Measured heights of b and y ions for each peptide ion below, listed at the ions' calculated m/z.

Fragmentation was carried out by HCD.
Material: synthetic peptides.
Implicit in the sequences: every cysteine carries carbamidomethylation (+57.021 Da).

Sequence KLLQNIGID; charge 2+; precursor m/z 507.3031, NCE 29
- 880.561 | 18 b8
- 767.477 | 100 b7
- 710.456 | 16 b6
- 659.336 | 1 y6
- 597.372 | 18 b5
- 531.277 | 2 y5
- 483.329 | 4 b4
- 417.234 | 3 y4
- 384.242 | 15 b7(2+)
- 355.732 | 5 b6(2+)
- 355.270 | 6 b3
- 304.150 | 5 y3
- 299.190 | 3 b5(2+)
- 247.129 | 14 y2
- 242.186 | 3 b2
- 134.045 | 27 y1

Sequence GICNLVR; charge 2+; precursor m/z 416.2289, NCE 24
- 661.345 | 100 y5
- 501.314 | 23 y4
- 387.718 | 2 y6(2+)
- 387.271 | 7 y3
- 331.176 | 25 y5(2+)
- 274.187 | 7 y2
- 175.119 | 7 y1
- 171.113 | 10 b2

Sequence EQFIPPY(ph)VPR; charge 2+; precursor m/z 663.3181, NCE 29
- 1068.528 | 7 y8
- 921.459 | 6 y7
- 808.375 | 100 y6
- 711.323 | 4 y5
- 518.261 | 2 b4
- 405.177 | 21 b3
- 404.691 | 20 y6(2+)
- 356.165 | 1 y5(2+)
- 272.172 | 2 y2
- 258.108 | 14 b2

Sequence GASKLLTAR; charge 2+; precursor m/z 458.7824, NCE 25
- 788.499 | 19 y7
- 742.446 | 2 b8
- 701.467 | 13 y6
- 671.409 | 2 b7
- 573.372 | 100 y5
- 570.361 | 8 b6
- 460.288 | 74 y4
- 457.277 | 24 b5
- 430.272 | 9 y8(2+)
- 394.753 | 62 y7(2+)
- 351.237 | 22 y6(2+)
- 347.204 | 22 y3
- 344.193 | 8 b4
- 246.156 | 4 y2
- 216.098 | 5 b3
- 175.119 | 12 y1
- 129.066 | 8 b2

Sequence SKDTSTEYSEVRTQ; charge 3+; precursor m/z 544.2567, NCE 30
- 1128.469 | 2 b10
- 1011.474 | 3 y8
- 999.427 | 2 b9
- 912.395 | 8 b8
- 882.432 | 31 y7
- 749.331 | 40 b7
- 719.368 | 100 y6
- 692.323 | 4 b12(2+)
- 632.336 | 60 y5
- 620.289 | 8 b6
- 519.241 | 4 b5
- 503.294 | 69 y4
- 500.217 | 2 b9(2+)
- 456.701 | 2 b8(2+)
- 441.719 | 7 y7(2+)
- 432.209 | 11 b4
- 404.225 | 23 y3
- 375.169 | 1 b7(2+)
- 360.188 | 6 y6(2+)
- 331.161 | 4 b3
- 248.124 | 7 y2
- 216.134 | 7 b2
- 147.076 | 25 y1

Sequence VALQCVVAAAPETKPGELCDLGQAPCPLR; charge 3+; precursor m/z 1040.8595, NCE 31
- 1911.942 | 3 y17
- 1810.894 | 4 y16
- 1682.799 | 100 y15
- 1585.746 | 8 y14
- 1528.725 | 4 y13
- 1475.733 | 2 y27(2+)
- 1419.191 | 1 y26(2+)
- 1399.682 | 13 y12
- 1355.161 | 13 y25(2+)
- 1286.598 | 16 y11
- 1275.146 | 9 y24(2+)
- 1225.612 | 31 y23(2+)
- 1176.078 | 32 y22(2+)
- 1140.572 | 21 b22(2+)
- 1126.567 | 11 y10
- 1105.041 | 29 y20(2+)
- 1069.522 | 72 y19(2+)
- 1020.996 | 2 y18(2+)
- 1011.540 | 38 y9
- 983.534 | 1 b10
- 956.474 | 19 y17(2+)
- 912.497 | 4 b9
- 905.951 | 15 y16(2+)
- 898.456 | 23 y8
- 841.903 | 22 y15(2+)
- 841.435 | 9 y7
- 770.423 | 6 b7
- 768.416 | 3 b15(2+)
- 713.376 | 23 y6
- 700.345 | 2 y12(2+)
- 671.354 | 23 b6
- 642.339 | 42 y5
- 572.286 | 27 b5
- 545.286 | 6 y4
- 412.255 | 18 b4
- 385.256 | 12 y3
- 321.673 | 2 y5(2+)
- 284.197 | 18 b3
- 175.119 | 11 y1
- 171.113 | 36 b2

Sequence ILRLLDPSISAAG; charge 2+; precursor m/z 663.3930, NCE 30
- 1179.710 | 12 b11
- 1108.672 | 14 b10
- 1021.640 | 39 b9
- 908.556 | 56 b8
- 724.472 | 100 b6
- 625.877 | 8 b12(2+)
- 609.445 | 29 b5
- 602.314 | 15 y7
- 554.840 | 29 b10(2+)
- 511.324 | 23 b9(2+)
- 454.782 | 27 b8(2+)
- 411.266 | 14 b7(2+)
- 305.146 | 9 y4
- 218.114 | 6 y3
- 147.076 | 39 y2

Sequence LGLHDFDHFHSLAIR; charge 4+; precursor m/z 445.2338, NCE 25
- 1082.505 | 2 b9
- 798.378 | 2 b7
- 747.865 | 5 y12(2+)
- 696.415 | 5 y6
- 679.336 | 14 y11(2+)
- 653.802 | 6 b11(2+)
- 621.823 | 4 y10(2+)
- 610.286 | 4 b10(2+)
- 559.356 | 10 y5
- 555.615 | 100 y14(3+)
- 548.288 | 3 y9(2+)
- 536.607 | 12 y13(3+)
- 536.283 | 3 b5
- 498.913 | 34 y12(3+)
- 490.775 | 9 y8(2+)
- 472.324 | 5 y4
- 468.222 | 2 b8(2+)
- 453.226 | 2 y11(3+)
- 436.204 | 2 b11(3+)
- 422.245 | 4 y7(2+)
- 421.256 | 1 b4
- 414.884 | 2 y10(3+)
- 407.193 | 2 b10(3+)
- 359.240 | 17 y3
- 348.711 | 5 y6(2+)
- 327.519 | 2 y8(3+)
- 288.203 | 3 y2
- 280.182 | 1 y5(2+)
- 175.119 | 2 y1
- 171.113 | 3 b2

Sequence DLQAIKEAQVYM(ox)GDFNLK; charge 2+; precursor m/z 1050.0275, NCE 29
- 1839.858 | 3 b16
- 1742.878 | 3 y15
- 1725.815 | 2 b15
- 1671.841 | 5 y14
- 1578.747 | 7 b14
- 1558.757 | 27 y13
- 1430.662 | 26 y12
- 1406.698 | 3 b12
- 1301.620 | 23 y11
- 1259.663 | 8 b11
- 1230.582 | 11 y10
- 1102.524 | 13 y9
- 1096.600 | 17 b10
- 1003.455 | 25 y8
- 997.531 | 11 b9
- 992.514 | 10 y17(2+)
- 976.975 | 10 b17(2+)
- 935.972 | 4 y16(2+)
- 920.433 | 2 b16(2+)
- 871.943 | 9 y15(2+)
- 869.473 | 18 b8
- 840.392 | 12 y7
- 836.424 | 7 y14(2+)
- 798.436 | 26 b7
- 779.882 | 13 y13(2+)
- 693.357 | 17 y6
- 669.393 | 4 b6
- 636.335 | 3 y5
- 541.298 | 26 b5
- 521.308 | 23 y4
- 428.214 | 100 b4
- 374.240 | 12 y3
- 357.177 | 43 b3
- 260.197 | 9 y2
- 229.118 | 9 b2
- 147.113 | 7 y1

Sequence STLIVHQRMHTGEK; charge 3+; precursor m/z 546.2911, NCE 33
- 1222.611 | 2 y10
- 1123.542 | 6 y9
- 986.484 | 6 y8
- 858.425 | 5 y7
- 775.417 | 6 y13(2+)
- 745.880 | 4 b13(2+)
- 724.893 | 100 y12(2+)
- 702.324 | 3 y6
- 668.351 | 94 y11(2+)
- 652.848 | 2 b11(2+)
- 611.809 | 100 y10(2+)
- 571.283 | 5 y5
- 562.275 | 56 y9(2+)
- 493.745 | 10 y8(2+)
- 434.225 | 12 y4
- 429.716 | 1 y7(2+)
- 415.255 | 4 b4
- 333.177 | 8 y3
- 302.171 | 14 b3
- 189.087 | 28 b2
- 147.113 | 12 y1

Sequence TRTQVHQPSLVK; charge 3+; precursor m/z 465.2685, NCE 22
- 851.448 | 8 b7
- 808.468 | 5 y7
- 723.390 | 18 b6
- 671.409 | 18 y6
- 624.346 | 77 b11(2+)
- 586.331 | 23 b5
- 574.812 | 62 b10(2+)
- 568.825 | 2 y10(2+)
- 543.350 | 72 y5
- 518.270 | 19 b9(2+)
- 487.262 | 8 b4
- 474.754 | 2 b8(2+)
- 446.297 | 2 y4
- 426.228 | 100 b7(2+)
- 404.737 | 17 y7(2+)
- 362.198 | 47 b6(2+)
- 336.208 | 2 y6(2+)
- 272.179 | 3 y5(2+)
- 246.181 | 8 y2
- 244.135 | 2 b4(2+)
- 147.113 | 34 y1

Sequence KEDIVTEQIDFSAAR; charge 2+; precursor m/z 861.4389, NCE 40
- 1464.733 | 4 y13
- 1349.706 | 6 y12
- 1236.622 | 29 y11
- 1137.553 | 46 y10
- 1036.506 | 20 y9
- 907.463 | 21 y8
- 779.405 | 11 y7
- 666.321 | 16 y6
- 585.324 | 5 b5
- 569.280 | 2 y10(2+)
- 551.294 | 100 y5
- 486.256 | 9 b4
- 472.240 | 9 b8(2+)
- 454.235 | 4 y8(2+)
- 404.225 | 11 y4
- 373.172 | 38 b3
- 317.193 | 8 y3
- 258.145 | 18 b2
- 246.156 | 8 y2
- 175.119 | 43 y1

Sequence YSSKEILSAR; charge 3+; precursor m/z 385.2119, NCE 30
- 816.494 | 7 y7
- 708.356 | 11 b6
- 688.399 | 69 y6
- 595.272 | 18 b5
- 559.356 | 51 y5
- 495.783 | 19 y9(2+)
- 466.230 | 5 b4
- 452.267 | 7 y8(2+)
- 446.272 | 77 y4
- 408.751 | 18 y7(2+)
- 333.188 | 100 y3
- 298.140 | 2 b5(2+)
- 251.103 | 8 b2
- 246.156 | 10 y2
- 223.640 | 2 y4(2+)
- 175.119 | 37 y1
- 167.098 | 1 y3(2+)